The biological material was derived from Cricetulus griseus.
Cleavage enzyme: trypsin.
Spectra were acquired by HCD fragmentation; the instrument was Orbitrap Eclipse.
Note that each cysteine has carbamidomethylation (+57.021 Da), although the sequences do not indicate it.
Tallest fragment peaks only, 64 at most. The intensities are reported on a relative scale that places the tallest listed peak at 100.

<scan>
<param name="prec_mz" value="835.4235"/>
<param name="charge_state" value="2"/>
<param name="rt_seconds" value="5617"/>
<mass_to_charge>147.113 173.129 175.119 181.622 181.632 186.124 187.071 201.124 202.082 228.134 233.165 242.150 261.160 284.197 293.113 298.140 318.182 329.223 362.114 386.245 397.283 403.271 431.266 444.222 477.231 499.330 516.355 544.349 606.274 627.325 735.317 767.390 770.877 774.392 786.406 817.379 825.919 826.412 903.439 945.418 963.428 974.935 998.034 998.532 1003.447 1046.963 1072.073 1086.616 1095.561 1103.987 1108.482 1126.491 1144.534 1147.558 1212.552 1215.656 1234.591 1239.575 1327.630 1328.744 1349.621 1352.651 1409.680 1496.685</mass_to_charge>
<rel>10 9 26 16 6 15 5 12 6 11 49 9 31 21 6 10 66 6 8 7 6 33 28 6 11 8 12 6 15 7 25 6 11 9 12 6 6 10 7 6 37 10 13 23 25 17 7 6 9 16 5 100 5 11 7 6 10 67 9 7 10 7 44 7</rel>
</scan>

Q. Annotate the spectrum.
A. y1 = 147.113; y4 = 477.231; y5 = 606.274; y6 = 735.317; y8 = 963.428; y9 = 1126.491; y10 = 1239.575; y11 = 1352.651; y12 = 1409.680; b2 = 261.160; b3 = 318.182; b4 = 431.266; b5 = 544.349; y8-H2O = 945.418; y9-H2O = 1108.482; a2 = 233.165; a4 = 403.271; a5 = 516.355; p-H2O^2 = 826.412; int. LGL = 284.197; int. YE = 293.113; int. LGLL = 397.283

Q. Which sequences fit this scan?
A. FLGLLYEVEENTDK
Assignment confidence: 99%
Could also be: none
Further peaks fit a co-eluting peptide: EGLNSGGGGGSHFDSPFEFGFTFR (3+, m/z 836.04): y1 = 175.119; b2 = 187.071; y5 = 627.325; y6 = 774.392; y7 = 903.439; y9 = 1147.558; y10 = 1234.591; y11 = 1349.621; y12 = 1496.685